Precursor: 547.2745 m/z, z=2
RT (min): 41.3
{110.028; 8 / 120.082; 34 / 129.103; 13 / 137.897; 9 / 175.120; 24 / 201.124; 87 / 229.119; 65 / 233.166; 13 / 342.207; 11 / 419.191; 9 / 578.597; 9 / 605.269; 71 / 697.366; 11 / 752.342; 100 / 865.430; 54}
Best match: DLLFWEDR, confident, 99%
PTMs: none; Cleavages seen: 5 of 7; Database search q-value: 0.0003; Order not shown by the fragments: D1-L2, E6-D7
Fragment matches:
y1 +R	175.120
y3 +ED	419.191
y4 +W	605.269
y5 +F	752.342
y6 +L	865.430
b2 +DL	229.119
b3 +L	342.207
a2	201.124
imm F	120.082

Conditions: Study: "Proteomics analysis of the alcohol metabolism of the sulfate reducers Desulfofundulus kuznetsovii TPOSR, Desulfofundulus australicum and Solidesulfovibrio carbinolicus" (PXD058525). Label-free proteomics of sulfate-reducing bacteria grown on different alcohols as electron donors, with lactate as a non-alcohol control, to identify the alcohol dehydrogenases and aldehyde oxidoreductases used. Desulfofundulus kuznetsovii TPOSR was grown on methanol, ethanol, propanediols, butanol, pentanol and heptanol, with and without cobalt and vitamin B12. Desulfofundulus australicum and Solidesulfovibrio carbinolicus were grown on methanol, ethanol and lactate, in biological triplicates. Enzyme: trypsin. Measured on Orbitrap Exploris 480 (HCD).